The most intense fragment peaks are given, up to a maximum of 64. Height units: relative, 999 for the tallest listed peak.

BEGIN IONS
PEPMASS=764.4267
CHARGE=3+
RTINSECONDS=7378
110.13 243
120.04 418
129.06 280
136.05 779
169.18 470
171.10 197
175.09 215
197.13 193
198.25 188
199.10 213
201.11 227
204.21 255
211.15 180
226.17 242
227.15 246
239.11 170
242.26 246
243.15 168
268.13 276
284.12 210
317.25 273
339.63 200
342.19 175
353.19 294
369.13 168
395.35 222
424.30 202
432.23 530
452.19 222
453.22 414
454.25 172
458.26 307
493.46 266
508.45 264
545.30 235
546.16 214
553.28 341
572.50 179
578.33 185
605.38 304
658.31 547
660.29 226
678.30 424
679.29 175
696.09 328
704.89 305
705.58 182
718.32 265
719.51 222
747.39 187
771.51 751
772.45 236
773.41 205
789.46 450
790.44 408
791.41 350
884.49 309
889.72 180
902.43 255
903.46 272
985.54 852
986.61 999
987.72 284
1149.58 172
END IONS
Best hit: VALM(ox)M(ox)PNLLQYPVALFGILR 99%
Modified residues: oxidation on M4 and oxidation on M5
Chemical formula: C107H175N25O26S2
Calculated mass: 2290.2582 Da
Precursor error: +0.1 ppm
Intensity explained: 32%
Backbone bonds with an ion: 12 of 19
Precursor neutral mass: 2290.258 Da
Order taken from the database: V1-A2, P6-L8, L9-Q10, P12-V13
Annotation:
immonium F: 120.04
immonium Y: 136.05
b2: 171.10
y1: 175.09
y3++: 201.11
b3: 284.12
y7++ or b7++: 395.35
y4: 458.26
y9++: 493.46
b10++: 572.50
b5: 578.33
y5: 605.38
y6: 718.32
y7-H2O: 771.51
y7: 789.46
b8: 902.43
y9: 985.54

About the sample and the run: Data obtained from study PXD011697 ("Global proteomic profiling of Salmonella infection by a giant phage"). Sampled organism(s): Salmonella phage SPN3US. Sample details: material: cells; medium: M9CA medium with glucose. Digested with trypsin. Instrument of acquisition: Orbitrap Fusion Lumos. Low-resolution MS/MS; allow 0.5 m/z on fragment masses.